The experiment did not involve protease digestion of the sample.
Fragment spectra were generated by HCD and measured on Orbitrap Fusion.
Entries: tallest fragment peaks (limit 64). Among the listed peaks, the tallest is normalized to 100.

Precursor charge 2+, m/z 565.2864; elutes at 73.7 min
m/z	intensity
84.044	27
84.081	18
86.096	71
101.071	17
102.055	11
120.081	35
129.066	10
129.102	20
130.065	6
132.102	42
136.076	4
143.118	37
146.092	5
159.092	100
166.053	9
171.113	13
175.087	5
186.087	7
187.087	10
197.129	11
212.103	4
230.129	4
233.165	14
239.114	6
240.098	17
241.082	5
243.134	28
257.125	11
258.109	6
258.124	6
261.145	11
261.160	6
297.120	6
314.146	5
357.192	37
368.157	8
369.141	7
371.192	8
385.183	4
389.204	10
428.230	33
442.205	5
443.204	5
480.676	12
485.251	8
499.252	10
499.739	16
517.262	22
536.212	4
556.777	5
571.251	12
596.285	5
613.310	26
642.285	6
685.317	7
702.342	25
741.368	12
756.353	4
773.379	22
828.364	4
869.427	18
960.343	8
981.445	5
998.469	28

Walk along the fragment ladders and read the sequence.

The precursor, m/z 565.2864 with charge state 2+, has neutral mass 1128.558 Da.

y ladder, read from the C-terminal end, beginning with water plus a proton (19.018):
y1 132.102: +113.084 = L/I
y2 261.145: +129.043 = E
y3 389.204: +128.059 = Q
y4 517.262: +128.058 = Q
y6 702.342: +185.080 = possibly A + N, or G + Q (order not shown)
y7 773.379: +71.037 = A
Last y ion to whole peptide (MH+): 356.19 = unidentified residues

b ladder from the N-terminus, baseline proton = 1.007:
b2 171.113: +170.106 = possibly A + V, or G + L/I (order not shown)
b3 357.192: +186.079 = W
b4 428.230: +71.038 = A
b5 485.251: +57.021 = G
b6 613.310: +128.059 = Q
b7 741.368: +128.058 = Q
b8 869.427: +128.059 = Q
b9 998.469: +129.042 = E
Step from the final b ion to the whole peptide (MH+ - H2O): 113.09 = L/I

Together the steps give [170.106]WAGQQQEL, with each open stretch written as its mass. L stands for leucine or isoleucine, which have the same mass.

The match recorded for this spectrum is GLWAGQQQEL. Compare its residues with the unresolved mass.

170.106 Da is GL, whose residues add up to 170.106.
The whole peptide comes to 1128.556 Da, against 1128.558 measured.

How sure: 99%
Fragment ions: 84.044 [immonium E-H2O], 86.096 [immonium L/I], 101.071 [immonium Q], 102.055 [immonium E], 129.066 [AG internal], 132.102 [y1+], 143.118 [a2+], 159.092 [immonium W], 171.113 [b2+], 186.087 [GQ internal], 230.129 [WA-CO internal], 240.098 [QE-H2O internal], 243.134 [y2-H2O+], 257.125 [QQ internal], 258.109 [QE internal], 258.124 [WA internal], 261.145 [y2+], 314.146 [GQQ internal], 357.192 [b3+], 371.192 [y3-H2O+], 385.183 [QQQ internal], 389.204 [y3+], 428.230 [b4+], 442.205 [GQQQ internal], 443.204 [WAGQ internal], 485.251 [b5+], 499.252 [y4-H2O+], 517.262 [y4+], 556.777 [parent-NH3++], 596.285 [b6-NH3+], 613.310 [b6+], 685.317 [y6-NH3+], 702.342 [y6+], 741.368 [b7+], 756.353 [y7-NH3+], 773.379 [y7+], 869.427 [b8+], 981.445 [b9-NH3+], 998.469 [b9+]